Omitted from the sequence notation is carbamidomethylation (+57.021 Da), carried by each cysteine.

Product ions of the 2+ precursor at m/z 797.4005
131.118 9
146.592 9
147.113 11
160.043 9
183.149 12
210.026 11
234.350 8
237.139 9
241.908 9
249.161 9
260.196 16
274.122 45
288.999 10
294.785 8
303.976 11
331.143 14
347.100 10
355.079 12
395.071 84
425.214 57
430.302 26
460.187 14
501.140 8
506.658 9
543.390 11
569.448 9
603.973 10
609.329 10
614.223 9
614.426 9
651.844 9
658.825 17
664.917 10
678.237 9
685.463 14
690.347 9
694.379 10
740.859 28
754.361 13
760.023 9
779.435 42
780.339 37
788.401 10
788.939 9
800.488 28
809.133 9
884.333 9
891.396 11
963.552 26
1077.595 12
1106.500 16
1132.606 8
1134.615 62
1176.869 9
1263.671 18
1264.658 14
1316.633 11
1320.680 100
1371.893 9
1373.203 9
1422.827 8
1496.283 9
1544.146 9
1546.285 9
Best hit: LCGEGNYDAALAVIK
Match probability: 0.99
PTMs: only the fixed ones
Elemental formula: C69H112N18O23S
Theoretical neutral mass: 1592.7868 Da
Explained intensity: 43%
Cleavages seen: 13 of 14
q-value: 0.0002
Source protein: Hydrogenase subunit (cbdbA849, A0A916KMI7)
Location: 147-161
Measured neutral mass: 1592.786 Da
Fragment matches: 147.113 y1, 260.196 y2, 274.122 b2, 331.143 b3, 347.100 CGE internal, 430.302 y4, 460.187 b4, 543.390 y5, 614.223 b6-NH3, 614.426 y6, 651.844 y13-H2O^2, 685.463 y7, 740.859 y14^2, 788.401 precursor-H2O^2, 800.488 y8, 963.552 y9, 1077.595 y10, 1134.615 y11, 1263.671 y12, 1320.680 y13

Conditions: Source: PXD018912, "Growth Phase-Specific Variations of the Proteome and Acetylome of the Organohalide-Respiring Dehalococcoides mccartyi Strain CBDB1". The sample was sourced from Dehalococcoides mccartyi CBDB1. The sample: strain: CBDB1; material: cells; medium: carbonate-buffered synthetic medium with acetate, hydrogen and 1,2,3-trichlorobenzene. Protein digestion was performed with trypsin.